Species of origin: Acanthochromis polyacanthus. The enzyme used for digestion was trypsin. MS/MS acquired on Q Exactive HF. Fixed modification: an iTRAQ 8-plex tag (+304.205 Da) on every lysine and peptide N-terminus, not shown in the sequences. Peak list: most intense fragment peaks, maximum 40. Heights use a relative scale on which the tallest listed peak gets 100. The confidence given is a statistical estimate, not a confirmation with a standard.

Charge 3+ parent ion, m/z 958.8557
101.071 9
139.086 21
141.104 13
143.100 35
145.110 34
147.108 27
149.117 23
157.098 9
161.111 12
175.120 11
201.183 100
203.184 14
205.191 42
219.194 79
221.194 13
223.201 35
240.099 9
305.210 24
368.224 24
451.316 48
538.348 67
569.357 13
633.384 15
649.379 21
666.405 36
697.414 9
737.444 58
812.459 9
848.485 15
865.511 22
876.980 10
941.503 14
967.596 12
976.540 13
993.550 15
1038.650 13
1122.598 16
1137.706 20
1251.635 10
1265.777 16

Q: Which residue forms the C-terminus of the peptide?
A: K, that is, lysine.

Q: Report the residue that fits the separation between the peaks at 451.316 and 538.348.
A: It works out to 87.032, which fits serine (S) (residue mass 87.032).

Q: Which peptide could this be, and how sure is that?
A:
#1 TKEAVQGATEEEQQAQSK, almost certain, 99%

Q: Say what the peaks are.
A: 101.071: imm Q, 305.210: intact tag, 451.316: y1, 538.348: y2, 569.357: b5++, 633.384: b6++, 649.379: y3-NH3, 666.405: y3, 697.414: b8++, 737.444: y4, 812.459: b10++, 865.511: y5, 876.980: b11++, 941.503: b12++, 967.596: b3, 976.540: y6-NH3, 993.550: y6, 1122.598: y7, 1137.706: b5, 1251.635: y8

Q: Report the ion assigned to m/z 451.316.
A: Peak at m/z 451.316, assigned y1: the last residue (K), charge 1+.

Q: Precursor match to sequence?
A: Since the calculated m/z is 958.8572, the error works out to -1.6 ppm.

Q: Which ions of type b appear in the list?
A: b3, b5, b6, b8, b10, b11 and b12.

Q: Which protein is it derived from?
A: Aspartate--tRNA ligase, cytoplasmic (A0A3Q1FG45), residues 2 to 19 (shared; other genes: 1).